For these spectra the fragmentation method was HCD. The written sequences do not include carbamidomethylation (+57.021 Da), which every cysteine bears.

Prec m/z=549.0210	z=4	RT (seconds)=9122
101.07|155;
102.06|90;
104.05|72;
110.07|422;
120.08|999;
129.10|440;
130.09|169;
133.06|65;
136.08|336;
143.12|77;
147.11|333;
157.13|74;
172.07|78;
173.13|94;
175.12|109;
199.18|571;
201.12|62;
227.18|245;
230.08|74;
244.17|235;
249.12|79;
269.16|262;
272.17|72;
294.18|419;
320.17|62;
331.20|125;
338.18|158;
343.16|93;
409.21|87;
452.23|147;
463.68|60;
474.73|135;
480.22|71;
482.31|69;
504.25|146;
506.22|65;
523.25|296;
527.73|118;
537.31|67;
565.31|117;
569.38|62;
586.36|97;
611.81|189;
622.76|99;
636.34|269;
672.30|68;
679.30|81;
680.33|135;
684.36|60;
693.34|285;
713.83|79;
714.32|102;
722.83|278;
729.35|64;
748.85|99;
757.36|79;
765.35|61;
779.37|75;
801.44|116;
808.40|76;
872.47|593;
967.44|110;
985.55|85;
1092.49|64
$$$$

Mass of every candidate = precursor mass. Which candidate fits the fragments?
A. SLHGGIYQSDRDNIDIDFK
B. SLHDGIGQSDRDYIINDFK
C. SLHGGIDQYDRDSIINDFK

(C)

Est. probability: 0.99
Peak labels: imm Q (101.07), imm H (110.07), imm F (120.08), y1-H2O (129.10), y1-NH3 (130.09), imm Y (136.08), y1 (147.11), a2 (173.13), internal II-CO (199.18), b2 (201.12), internal II (227.18), internal ND (230.08), y2 (294.18), b3-H2O (320.17), b3 (338.18), internal IND (343.16), y3 (409.21), b5 (452.23), y4-NH3 (506.22), y4 (523.25), a6 (537.31), b6 (565.31), y10++ (611.81), y5 (636.34), b12++ (679.30), b7 (680.33), y11++ (693.34), b13-H2O++ (713.83), b13-NH3++ (714.32), b13++ (722.83), y12-NH3++ (748.85), y12++ (757.36), b14++ (779.37), b8 (808.40)